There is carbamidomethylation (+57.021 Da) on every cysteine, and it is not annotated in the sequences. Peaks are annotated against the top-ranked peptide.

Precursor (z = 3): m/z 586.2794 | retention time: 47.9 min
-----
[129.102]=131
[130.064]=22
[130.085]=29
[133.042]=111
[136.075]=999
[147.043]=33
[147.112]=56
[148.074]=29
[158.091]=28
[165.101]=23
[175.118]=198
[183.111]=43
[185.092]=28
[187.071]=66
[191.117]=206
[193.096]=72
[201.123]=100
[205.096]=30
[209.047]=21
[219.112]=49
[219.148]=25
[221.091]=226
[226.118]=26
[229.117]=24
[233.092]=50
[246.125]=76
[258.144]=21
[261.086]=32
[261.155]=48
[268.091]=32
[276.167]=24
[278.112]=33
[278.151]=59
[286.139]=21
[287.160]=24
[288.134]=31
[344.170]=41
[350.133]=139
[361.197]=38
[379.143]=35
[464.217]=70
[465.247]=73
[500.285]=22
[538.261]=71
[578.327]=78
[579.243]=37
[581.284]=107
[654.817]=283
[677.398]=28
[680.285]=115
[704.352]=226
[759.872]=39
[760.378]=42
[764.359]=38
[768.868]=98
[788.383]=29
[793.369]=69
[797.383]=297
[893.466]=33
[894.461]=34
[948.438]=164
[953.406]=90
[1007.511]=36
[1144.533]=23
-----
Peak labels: 136.075: immonium Y, 797.383: y14++, 654.817: y11++, 221.091: b2, 704.352: y12++, 175.118: y1, 948.438: y8, 350.133: b3, 581.284: y10++, 201.123: int(EV-CO), 768.868: y13++, 193.096: a2, 538.261: y4, 187.071: int(GE), 760.378: y13-H2O++ isotope, 759.872: y13-H2O++, 764.359: y6, 361.197: int(FGR), 205.096: int(FG), 788.383: y14-H2O++, 185.092: int(PS), 158.091: y1-NH3, 229.117: int(EV), 1144.533: y10-NH3, 286.139: int(GEV)
Suggested sequence: YGEVFGRPSPEAYER (prob. 0.99)
Mods: none; Share of listed intensity explained: 63%; From protein: Glucose-6-phosphate 1-dehydrogenase (zwf1, A0A0K2GB65); Residues: 432-446; Order not fixed by the main ion series: G6-R7, P8-S9, P10-E11, A12-E14
Likely also present: AFCLTDGEMK, charge 2, m/z 586.26; its peaks: 147.112: y1, 219.112: b2, 278.151: y2, 379.143: b3, 464.217: y4, 579.243: y5, 680.285: y6, 793.369: y7, 953.406: y8

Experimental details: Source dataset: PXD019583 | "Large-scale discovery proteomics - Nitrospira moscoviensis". Derived from Nitrospira moscoviensis. Sample details: run type: fraction series; strain: M-1; genome: NZ_CP011801.1; material: cells; medium: NOB mineral salts medium with nitrite; setting: membrane bioreactor, steady state; extract: soluble protein fraction, high pH reversed-phase fractionated; fraction: high pH fraction 3. The sample was digested using trypsin. Data were collected on Q Exactive.